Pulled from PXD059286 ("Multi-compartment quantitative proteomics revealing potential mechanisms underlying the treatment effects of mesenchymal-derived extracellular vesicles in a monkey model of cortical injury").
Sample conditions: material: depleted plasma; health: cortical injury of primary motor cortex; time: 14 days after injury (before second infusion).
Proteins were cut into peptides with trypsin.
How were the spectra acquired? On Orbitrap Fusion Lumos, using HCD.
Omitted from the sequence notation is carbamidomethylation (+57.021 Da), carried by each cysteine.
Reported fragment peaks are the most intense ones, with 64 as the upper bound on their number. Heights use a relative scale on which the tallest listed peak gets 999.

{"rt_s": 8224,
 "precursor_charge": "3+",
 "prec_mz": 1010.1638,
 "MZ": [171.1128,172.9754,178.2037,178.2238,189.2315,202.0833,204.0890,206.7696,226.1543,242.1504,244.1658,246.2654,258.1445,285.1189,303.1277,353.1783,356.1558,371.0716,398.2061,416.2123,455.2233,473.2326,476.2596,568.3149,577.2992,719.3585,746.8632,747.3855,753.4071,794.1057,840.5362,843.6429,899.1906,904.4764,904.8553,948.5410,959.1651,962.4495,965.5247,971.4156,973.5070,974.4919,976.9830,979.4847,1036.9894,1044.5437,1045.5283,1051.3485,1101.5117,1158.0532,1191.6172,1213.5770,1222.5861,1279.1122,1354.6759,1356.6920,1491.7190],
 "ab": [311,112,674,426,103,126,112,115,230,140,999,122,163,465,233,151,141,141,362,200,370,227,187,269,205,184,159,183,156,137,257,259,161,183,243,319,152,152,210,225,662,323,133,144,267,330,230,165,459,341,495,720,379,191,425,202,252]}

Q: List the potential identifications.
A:
  AVSGGTIQIEN(deam)GYFVHYFAPEGLTTMPK	98%

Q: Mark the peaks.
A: b2 (171.1128), internal SGG (202.0833), y2-H2O (226.1543), internal IQ (242.1504), y2 (244.1658), b3 (258.1445), internal SGGT (303.1277), b6-H2O (455.2233), b6 (473.2326), y4 (476.2596), b7-H2O (568.3149), y5 (577.2992), y9 (973.5070), y17²⁺ (979.4847), y18²⁺ (1036.9894), y10 (1044.5437), y19²⁺ (1101.5117), y20²⁺ (1158.0532), y11 (1191.6172), y21-NH3²⁺ (1213.5770), y12 (1354.6759), y13 (1491.7190)

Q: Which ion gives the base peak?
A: For m/z 244.1658, the assignment is y2: the last 2 residues (PK), charge 1+.

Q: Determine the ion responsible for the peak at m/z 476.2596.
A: What appears at m/z 476.2596 is y4, namely the last 4 residues (TMPK), charge 1+.

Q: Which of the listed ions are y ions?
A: y2, y4, y5, y9, y10, y11, y12, y13, y17, y18, y19 and y20.

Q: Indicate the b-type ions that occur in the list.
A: b2, b3 and b6.